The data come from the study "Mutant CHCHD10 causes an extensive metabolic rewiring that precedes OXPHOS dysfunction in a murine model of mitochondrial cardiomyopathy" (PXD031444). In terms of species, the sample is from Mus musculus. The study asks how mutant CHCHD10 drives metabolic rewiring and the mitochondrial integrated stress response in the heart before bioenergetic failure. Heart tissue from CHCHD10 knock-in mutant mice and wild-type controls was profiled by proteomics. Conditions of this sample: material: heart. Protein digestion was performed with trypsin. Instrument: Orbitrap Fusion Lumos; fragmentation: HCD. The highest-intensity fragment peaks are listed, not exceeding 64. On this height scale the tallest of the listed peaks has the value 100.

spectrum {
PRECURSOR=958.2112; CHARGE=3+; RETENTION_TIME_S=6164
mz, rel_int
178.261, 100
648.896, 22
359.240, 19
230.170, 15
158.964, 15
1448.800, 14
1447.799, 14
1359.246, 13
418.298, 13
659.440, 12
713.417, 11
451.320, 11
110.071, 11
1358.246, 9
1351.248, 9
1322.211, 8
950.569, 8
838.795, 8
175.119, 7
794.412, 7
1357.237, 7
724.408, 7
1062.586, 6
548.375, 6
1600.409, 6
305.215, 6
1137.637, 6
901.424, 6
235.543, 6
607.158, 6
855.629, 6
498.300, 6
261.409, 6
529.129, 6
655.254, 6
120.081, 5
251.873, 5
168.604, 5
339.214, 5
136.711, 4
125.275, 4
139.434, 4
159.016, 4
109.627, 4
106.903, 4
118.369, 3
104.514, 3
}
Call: (+304.21)-LSIMK(+304.21)DEPEAAELILHDALR
ID confidence: 90%
Modified residues: a TMTpro tag on the N-terminus and a TMTpro tag on K5
Calculated mass: 2871.6025 Da
Mass error: +3.2 ppm
Matched intensity: 28%
Backbone bonds with an ion: 7 of 19
From protein: Tetratricopeptide repeat protein 19, mitochondrial (Ttc19, Q8CC21)
Location: 96-115
Organism: Mus musculus
Residues the ladder does not order: S2-M4, K5-D6, P8-I14, L15-D17, A18-L19
Assigned peaks: 648.896 -> b6++; 359.240 -> y3; 1448.800 -> y13 isotope; 1447.799 -> y13; 418.298 -> b1; 713.417 -> b7++; 110.071 -> Imm-H; 175.119 -> y1; 724.408 -> y6; 1062.586 -> y16++; 305.215 -> cleaved tag